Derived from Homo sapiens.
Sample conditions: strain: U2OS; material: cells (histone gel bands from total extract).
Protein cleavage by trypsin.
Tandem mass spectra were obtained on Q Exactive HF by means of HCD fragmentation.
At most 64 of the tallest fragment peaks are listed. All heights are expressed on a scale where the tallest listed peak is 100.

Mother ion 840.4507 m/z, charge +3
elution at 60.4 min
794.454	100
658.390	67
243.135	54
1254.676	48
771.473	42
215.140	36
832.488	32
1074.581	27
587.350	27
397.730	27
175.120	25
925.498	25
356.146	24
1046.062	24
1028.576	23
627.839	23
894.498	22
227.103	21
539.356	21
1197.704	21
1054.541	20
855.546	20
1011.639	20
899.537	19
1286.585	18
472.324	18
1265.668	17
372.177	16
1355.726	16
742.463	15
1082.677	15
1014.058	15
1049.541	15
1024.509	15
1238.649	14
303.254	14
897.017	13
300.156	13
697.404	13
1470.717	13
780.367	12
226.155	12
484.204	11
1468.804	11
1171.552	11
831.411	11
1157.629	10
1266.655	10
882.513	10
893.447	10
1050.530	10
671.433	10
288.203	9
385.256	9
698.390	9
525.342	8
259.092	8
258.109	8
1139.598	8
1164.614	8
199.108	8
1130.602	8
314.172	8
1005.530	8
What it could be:
* LEEPEEPKVLTPEEQLADK(prop)LR	very likely, 90%
Modified residues: propionylation on K19
Chemical formula: C111H183N27O39
Calculated monoisotopic mass: 2518.3166 Da
Error: +5.4 ppm
Share of listed intensity explained: 55%
Bond coverage: 15 of 20
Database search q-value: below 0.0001
From protein: Eukaryotic translation initiation factor 3 subunit J (EIF3J, O75822)
Position in protein: 99-119
Protein's organism: Homo sapiens
Order taken from the database: L1-E2, P4-E6, P7-V9
Marked peaks: 175.120 y1 | 199.108 internal TP | 215.140 a2 | 226.155 internal PK | 227.103 internal EP | 243.135 b2 | 258.109 internal EQ | 259.092 internal EE | 288.203 y2 | 300.156 internal DK(prop) | 356.146 internal EEP | 372.177 b3 | 472.324 y3 | 484.204 internal PEEQ | 539.356 internal PKVLT | 587.350 y4 | 627.839 y10++ | 658.390 y5 | 771.473 y6 | 882.513 y7-NH3 | 897.017 y15++ | 899.537 y7 | 1024.509 b18++ | 1028.576 y8 | 1074.581 y18++ | 1130.602 y19-NH3++ | 1139.598 y9-H2O | 1157.629 y9 | 1164.614 b10 | 1254.676 y10 | 1265.668 b11 | 1355.726 y11 | 1468.804 y12